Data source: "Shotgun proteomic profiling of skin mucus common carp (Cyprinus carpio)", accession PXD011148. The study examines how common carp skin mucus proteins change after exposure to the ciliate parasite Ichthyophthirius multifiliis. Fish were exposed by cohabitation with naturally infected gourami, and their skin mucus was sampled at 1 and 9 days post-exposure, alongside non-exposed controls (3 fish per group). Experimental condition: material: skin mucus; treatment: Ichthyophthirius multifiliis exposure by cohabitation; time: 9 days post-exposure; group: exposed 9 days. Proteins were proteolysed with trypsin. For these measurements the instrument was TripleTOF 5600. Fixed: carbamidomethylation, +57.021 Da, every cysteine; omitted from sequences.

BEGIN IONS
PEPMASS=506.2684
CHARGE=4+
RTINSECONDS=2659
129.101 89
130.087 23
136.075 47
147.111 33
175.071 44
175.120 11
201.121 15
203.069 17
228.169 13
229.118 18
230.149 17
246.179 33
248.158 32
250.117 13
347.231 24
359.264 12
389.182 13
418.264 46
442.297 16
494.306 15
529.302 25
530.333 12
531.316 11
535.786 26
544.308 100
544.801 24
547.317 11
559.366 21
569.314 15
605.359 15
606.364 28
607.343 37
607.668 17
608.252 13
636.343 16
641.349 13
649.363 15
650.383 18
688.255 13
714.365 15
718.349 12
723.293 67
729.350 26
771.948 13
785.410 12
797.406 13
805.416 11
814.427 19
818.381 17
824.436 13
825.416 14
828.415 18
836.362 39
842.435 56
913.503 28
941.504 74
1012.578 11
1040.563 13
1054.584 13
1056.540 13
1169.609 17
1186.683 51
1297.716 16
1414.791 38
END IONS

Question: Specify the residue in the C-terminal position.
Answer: Lysine, symbol K.

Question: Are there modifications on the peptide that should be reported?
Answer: No reportable modification.

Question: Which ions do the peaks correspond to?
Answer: 544.308 is y9++; 129.101 is y1-H2O; 723.293 is b6; 1186.683 is y10; 136.075 is imm Y; 175.071 is a2; 1414.791 is y12; 607.343 is y15+++; 147.111 is y1; 246.179 is y2; 535.786 is y9-NH3++; 130.087 is y1-NH3; 650.383 is y11++; 203.069 is b2; 818.381 is b7-H2O; 636.343 is y16+++; 569.314 is y14+++; 771.948 is y13++; 228.169 is y4-NH3++; 359.264 is y3

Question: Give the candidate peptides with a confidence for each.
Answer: DSNYKDIVQERDSLLVK (0.99)

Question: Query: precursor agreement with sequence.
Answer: Against the calculated m/z of 506.2680, the error is +0.8 ppm.